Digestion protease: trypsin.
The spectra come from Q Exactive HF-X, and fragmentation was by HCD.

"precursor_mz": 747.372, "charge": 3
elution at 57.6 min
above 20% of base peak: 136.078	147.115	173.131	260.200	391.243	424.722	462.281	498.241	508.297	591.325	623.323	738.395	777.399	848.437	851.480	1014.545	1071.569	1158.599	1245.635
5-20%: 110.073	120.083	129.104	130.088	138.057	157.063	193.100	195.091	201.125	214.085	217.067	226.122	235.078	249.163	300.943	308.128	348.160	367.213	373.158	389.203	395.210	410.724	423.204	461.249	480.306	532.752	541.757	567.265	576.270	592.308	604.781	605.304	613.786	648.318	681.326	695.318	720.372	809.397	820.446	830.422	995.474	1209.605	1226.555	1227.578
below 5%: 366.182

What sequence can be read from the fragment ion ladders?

The precursor appears at m/z 747.372 with charge 3+; its neutral mass is 2239.094 Da.

With water plus a proton (19.018) as the starting point, the y ladder from the C-terminus reads:
y1 147.115: +128.097 = K
y2 260.200: +113.085 = L/I
y3 391.243: +131.043 = M
y4 462.281: +71.038 = A
y5 591.325: +129.044 = E
y6 738.395: +147.070 = F
y7 851.480: +113.085 = L/I
y8 1014.545: +163.065 = Y
y9 1071.569: +57.024 = G
y10 1158.599: +87.030 = S
y11 1245.635: +87.036 = S
Gap between the last y ion and the whole peptide (MH+): 994.47 = a gap, not read here

The b series goes from the N-terminus, and its starting value is a proton (1.007):
b2 201.125: +200.118 = maybe L/I + S, or T + V; order not shown
b4 395.210: +194.085 = maybe G + H; order not shown
b5 508.297: +113.087 = L/I
b6 623.323: +115.026 = D
b7 720.372: +97.049 = P
b8 777.399: +57.027 = G
b9 848.437: +71.038 = A
b10 995.474: +147.037 = M(+15.99)
b? 1226.555: +231.081 = maybe A + C(+57.02); order not shown

Combined: <gap 200.118><gap 194.085>LDPGAM[Oxidation]SSGYLFEAMLK. These steps give only the mass of each gap. Read L as L or I.

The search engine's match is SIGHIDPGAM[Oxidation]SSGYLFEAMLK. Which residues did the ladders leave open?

SI weighs 200.116, for the gap of 200.118.
GH weighs 194.080, for the gap of 194.085.
Its calculated mass is 2239.065 Da, and the precursor gives 2239.094.

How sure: almost certain
Labelled peaks:
| m/z | ion |
|---|---|
| 110.073 | imm(H) |
| 120.083 | imm(F) |
| 129.104 | y1-18 |
| 130.088 | y1-17 |
| 136.078 | imm(Y) |
| 147.115 | y1 |
| 173.131 | a2 |
| 195.091 | internal GH |
| 201.125 | b2 |
| 217.067 | internal M[Oxidation]S-18 |
| 226.122 | internal PGA |
| 235.078 | internal M[Oxidation]S |
| 260.200 | y2 |
| 308.128 | internal SGY |
| 348.160 | internal FEA |
| 366.182 | internal HID |
| 367.213 | a4 |
| 373.158 | internal PGAM[Oxidation] |
| 389.203 | b8^2+ |
| 391.243 | y3 |
| 395.210 | b4 |
| 423.204 | internal GHID |
| 424.722 | b9^2+ |
| 461.249 | internal LFEA |
| 462.281 | y4 |
| 498.241 | b10^2+ |
| 508.297 | b5 |
| 532.752 | b11-18^2+ |
| 541.757 | b11^2+ |
| 576.270 | b12-18^2+ |
| 591.325 | y5 |
| 604.781 | b13-18^2+ |
| 613.786 | b13^2+ |
| 623.323 | b6 |
| 695.318 | b14^2+ |
| 720.372 | b7 |
| 738.395 | y6 |
| 777.399 | b8 |
| 809.397 | y15^2+ |
| 820.446 | a9 |
| 830.422 | b9-18 |
| 848.437 | b9 |
| 851.480 | y7 |
| 995.474 | b10 |
| 1014.545 | y8 |
| 1071.569 | y9 |
| 1158.599 | y10 |
| 1226.555 | b13 |
| 1245.635 | y11 |